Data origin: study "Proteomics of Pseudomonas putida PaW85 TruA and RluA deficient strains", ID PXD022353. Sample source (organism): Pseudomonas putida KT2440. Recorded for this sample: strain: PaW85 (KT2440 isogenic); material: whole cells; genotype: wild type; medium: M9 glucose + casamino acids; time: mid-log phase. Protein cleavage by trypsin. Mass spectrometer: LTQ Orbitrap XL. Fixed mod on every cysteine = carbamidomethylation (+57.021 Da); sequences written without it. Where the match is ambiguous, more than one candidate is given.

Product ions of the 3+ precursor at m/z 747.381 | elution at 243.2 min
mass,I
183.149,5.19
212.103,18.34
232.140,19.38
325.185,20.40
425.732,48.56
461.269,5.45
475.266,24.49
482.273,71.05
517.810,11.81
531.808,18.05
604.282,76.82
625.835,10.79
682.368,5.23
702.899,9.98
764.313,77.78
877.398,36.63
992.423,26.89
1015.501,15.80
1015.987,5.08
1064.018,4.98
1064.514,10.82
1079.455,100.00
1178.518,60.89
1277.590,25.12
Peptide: LPNLFLHQVVSDLCGWEGR (prob. 99%)
Bonds covered: 11 of 18; Observed mass: 2239.121 Da; Stretches of unproven order: L4-Q8, G15-E17, G18-R19
Marked peaks:
183.149 a2
212.103 int. PN
232.140 y2
325.185 b3
482.273 b8^2+
531.808 b9^2+
604.282 y5
682.368 b12^2+
764.313 y6
877.398 y7
992.423 y8
1015.501 y17^2+
1064.018 y18^2+
1064.514 y18^2+ iso1
1079.455 y9
1178.518 y10
1277.590 y11